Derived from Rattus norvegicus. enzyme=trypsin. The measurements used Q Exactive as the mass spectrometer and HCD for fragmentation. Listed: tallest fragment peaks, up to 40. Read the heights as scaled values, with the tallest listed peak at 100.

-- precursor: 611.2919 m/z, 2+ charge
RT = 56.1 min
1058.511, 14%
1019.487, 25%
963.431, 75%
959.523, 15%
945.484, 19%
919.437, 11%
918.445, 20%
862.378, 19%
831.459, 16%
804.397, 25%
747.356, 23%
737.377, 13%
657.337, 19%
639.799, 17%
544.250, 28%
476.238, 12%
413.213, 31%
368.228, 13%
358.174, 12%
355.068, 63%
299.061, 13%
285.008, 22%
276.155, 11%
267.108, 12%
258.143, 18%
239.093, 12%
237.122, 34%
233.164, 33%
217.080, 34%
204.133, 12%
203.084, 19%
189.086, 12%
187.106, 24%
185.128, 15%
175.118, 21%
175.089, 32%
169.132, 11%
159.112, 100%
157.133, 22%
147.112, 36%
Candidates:
* MATNFLMHEK (0.99)
Modifications: none; Precursor error: +0.9 ppm; Explained intensity: 27%; Backbone bonds with an ion: 8 of 9; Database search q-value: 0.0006; Observed mass: 1220.569 Da
Fragment ions:
  147.112 y1
  175.089 a2
  203.084 b2
  258.143 y2-H2O
  276.155 y2
  413.213 y3
  544.250 y4
  657.337 y5
  804.397 y6
  918.445 y7
  1019.487 y8